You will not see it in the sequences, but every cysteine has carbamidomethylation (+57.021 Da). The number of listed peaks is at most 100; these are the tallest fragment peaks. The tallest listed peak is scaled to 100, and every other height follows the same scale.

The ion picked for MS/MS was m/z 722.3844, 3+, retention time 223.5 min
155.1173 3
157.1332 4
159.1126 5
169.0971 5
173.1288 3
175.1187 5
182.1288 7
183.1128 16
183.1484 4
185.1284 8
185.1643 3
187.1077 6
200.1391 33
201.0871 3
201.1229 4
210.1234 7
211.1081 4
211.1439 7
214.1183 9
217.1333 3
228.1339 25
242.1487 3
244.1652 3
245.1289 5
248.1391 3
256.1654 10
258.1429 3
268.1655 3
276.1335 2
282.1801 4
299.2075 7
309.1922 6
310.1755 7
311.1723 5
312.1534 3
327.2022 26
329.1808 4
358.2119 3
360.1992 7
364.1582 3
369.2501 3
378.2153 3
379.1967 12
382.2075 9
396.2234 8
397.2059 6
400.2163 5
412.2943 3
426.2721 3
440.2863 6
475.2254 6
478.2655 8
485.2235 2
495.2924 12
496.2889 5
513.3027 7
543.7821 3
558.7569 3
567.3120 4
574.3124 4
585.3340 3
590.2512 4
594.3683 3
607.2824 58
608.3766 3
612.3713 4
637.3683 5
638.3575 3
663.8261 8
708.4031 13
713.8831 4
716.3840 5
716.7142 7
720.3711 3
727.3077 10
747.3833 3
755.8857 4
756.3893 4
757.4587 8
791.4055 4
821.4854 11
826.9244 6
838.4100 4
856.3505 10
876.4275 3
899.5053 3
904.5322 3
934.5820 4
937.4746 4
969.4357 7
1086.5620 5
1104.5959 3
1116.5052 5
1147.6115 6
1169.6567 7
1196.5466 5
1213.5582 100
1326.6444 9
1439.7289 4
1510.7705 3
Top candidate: QVVSVAAALIPFLEHDDANR
Match confidence: 99%
Mods: none | Calculated monoisotopic mass: 2164.1277 Da | Bond coverage: 16 of 19 | Precursor neutral mass: 2164.131 Da
Annotation: {"y1 +R": 175.1187, "y3 +AN": 360.1992, "y4 +D": 475.2254, "y5 +D": 590.2512, "y6 +H": 727.3077, "y6++": 364.1582, "y7 +E": 856.3505, "y8 +L": 969.4357, "y8++": 485.2235, "y9 +F": 1116.5052, "y9++": 558.7569, "y10 +P": 1213.5582, "y10++": 607.2824, "y11 +I": 1326.6444, "y11++": 663.8261, "y12 +L": 1439.7289, "y12++": 720.3711, "y13 +A": 1510.7705, "y13++": 755.8857, "y14++ +A": 791.4055, "y15++ +A": 826.9244, "b2 +QV": 228.1339, "b3 +V": 327.2022, "b5 +SV": 513.3027, "b2-H2O": 210.1234, "b2-NH3": 211.1081, "b3-H2O": 309.1922, "b3-NH3": 310.1755, "b4-H2O": 396.2234, "b4-NH3": 397.2059, "b5-H2O": 495.2924, "b6-NH3": 567.3120, "b7-H2O": 637.3683, "b7-NH3": 638.3575, "b8-H2O": 708.4031, "b9-H2O": 821.4854, "b10-H2O": 934.5820, "a2": 200.1391, "a3": 299.2075, "parent-H2O+++": 716.3840, "parent-NH3+++": 716.7142, "int AL-CO": 157.1332, "int VS-CO": 159.1126, "int VS-H2O": 169.0971, "int IP-CO": 183.1484, "int AL": 185.1284, "int VS": 187.1077, "int IP": 211.1439, "int AAA": 214.1183, "int PF-CO": 217.1333, "int VAA": 242.1487, "int PF": 245.1289, "int AAL": 256.1654, "int SVA": 258.1429, "int SVAA": 329.1808, "int IPF": 358.2119, "int AALI": 369.2501, "y13++ M+1": 756.3893}

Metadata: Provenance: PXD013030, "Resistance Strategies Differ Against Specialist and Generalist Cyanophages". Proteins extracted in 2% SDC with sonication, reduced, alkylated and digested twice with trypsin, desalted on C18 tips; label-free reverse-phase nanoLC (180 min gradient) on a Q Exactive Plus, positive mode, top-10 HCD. Conditions of this sample: organism: Synechococcus; treatment: cyanophage infection. Protein digestion was performed with trypsin. Fragmentation | HCD.